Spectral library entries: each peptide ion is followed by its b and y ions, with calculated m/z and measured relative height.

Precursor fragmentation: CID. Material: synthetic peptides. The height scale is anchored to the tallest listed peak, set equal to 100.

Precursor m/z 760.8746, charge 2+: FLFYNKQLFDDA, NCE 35
1054.572 / 100 [b8+]
716.351 / 86 [b11++]
658.837 / 60 [b10++]
1201.641 / 57 [b9+]
630.798 / 48 [y10++]
1260.589 / 46 [y10+]
1113.521 / 44 [y9+]
467.177 / 38 [y4+]
941.488 / 38 [b7+]
950.458 / 33 [y8+]
708.320 / 32 [y6+]
580.261 / 20 [y5+]
408.228 / 17 [b3+]
685.334 / 17 [b5+]
836.415 / 17 [y7+]
261.160 / 16 [b2+]
320.109 / 15 [y3+]
601.324 / 13 [b9++]
813.429 / 13 [b6+]
687.340 / 11 [y11++]
1316.667 / 9 [b10+]
571.292 / 7 [b4+]
527.790 / 6 [b8++]
471.248 / 2 [b7++]
475.733 / 2 [y8++]
557.264 / 2 [y9++]

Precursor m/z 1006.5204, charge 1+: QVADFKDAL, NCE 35
875.426 / 100 [b8+]
593.329 / 95 [y5+]
446.261 / 33 [y4+]
779.393 / 32 [y7+]
708.356 / 28 [y6+]
804.389 / 21 [b7+]
561.267 / 20 [b5+]
689.362 / 18 [b6+]
414.198 / 3 [b4+]
878.462 / 3 [y8+]
318.166 / 1 [y3+]

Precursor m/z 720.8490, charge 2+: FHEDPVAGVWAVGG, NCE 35
605.288 / 100 [b11++]
654.822 / 76 [b12++]
952.452 / 40 [b9+]
683.333 / 38 [b13++]
1209.569 / 20 [b11+]
489.246 / 18 [y5+]
569.769 / 17 [b10++]
796.362 / 15 [b7+]
1138.532 / 11 [b10+]
645.336 / 9 [y7+]
529.204 / 8 [b4+]
647.315 / 8 [y13++]
626.257 / 7 [b5+]
588.314 / 6 [y6+]
414.177 / 4 [b3+]
912.494 / 4 [y10+]
232.129 / 3 [y3+]
285.135 / 3 [b2+]
303.166 / 3 [y4+]
476.730 / 3 [b9++]
853.384 / 3 [b8+]
1156.563 / 2 [y12+]
427.196 / 1 [b8++]
725.325 / 1 [b6+]
815.441 / 1 [y9+]

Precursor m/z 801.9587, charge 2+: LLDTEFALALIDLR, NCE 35
745.417 / 100 [y13++]
629.398 / 77 [y5+]
700.435 / 77 [y6+]
688.875 / 69 [y12++]
516.314 / 62 [y4+]
974.519 / 46 [b9+]
1087.603 / 46 [b10+]
288.203 / 38 [y2+]
1031.625 / 38 [y9+]
403.230 / 31 [y3+]
813.519 / 31 [y7+]
572.293 / 23 [b5+]
884.556 / 23 [y8+]
903.482 / 23 [b8+]
1200.688 / 23 [b11+]
443.250 / 15 [b4+]
631.361 / 15 [y11++]
1428.798 / 15 [b13+]
342.202 / 8 [b3+]
719.361 / 8 [b6+]
1160.667 / 8 [y10+]
1315.714 / 8 [b12+]

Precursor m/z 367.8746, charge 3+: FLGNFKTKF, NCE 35
421.232 / 100 [y7++]
477.774 / 36 [y8++]
261.160 / 9 [b2+]
166.086 / 2 [y1+]
262.166 / 1 [y4++]
395.229 / 1 [y3+]

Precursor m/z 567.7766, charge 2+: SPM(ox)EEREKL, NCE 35
502.229 / 100 [b8++]
524.261 / 30 [y8++]
475.734 / 29 [y7++]
545.341 / 16 [y4+]
803.426 / 14 [y6+]
875.356 / 13 [b7+]
461.170 / 11 [b4+]
674.383 / 10 [y5+]
950.461 / 7 [y7+]
260.197 / 5 [y2+]
590.213 / 5 [b5+]
746.314 / 4 [b6+]
185.092 / 3 [b2+]
332.127 / 2 [b3+]
389.239 / 2 [y3+]
1003.451 / 1 [b8+]

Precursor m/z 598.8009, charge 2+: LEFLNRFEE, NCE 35
954.468 / 100 [y7+]
525.274 / 82 [b8++]
243.134 / 47 [b2+]
920.499 / 46 [b7+]
807.400 / 45 [y6+]
1049.542 / 44 [b8+]
694.315 / 40 [y5+]
580.273 / 37 [y4+]
477.738 / 28 [y7++]
390.202 / 24 [b3+]
773.430 / 24 [b6+]
277.103 / 19 [y2+]
503.286 / 19 [b4+]
424.171 / 11 [y3+]
460.753 / 5 [b7++]
542.259 / 5 [y8++]
617.329 / 4 [b5+]
1083.510 / 3 [y8+]
404.203 / 2 [y6++]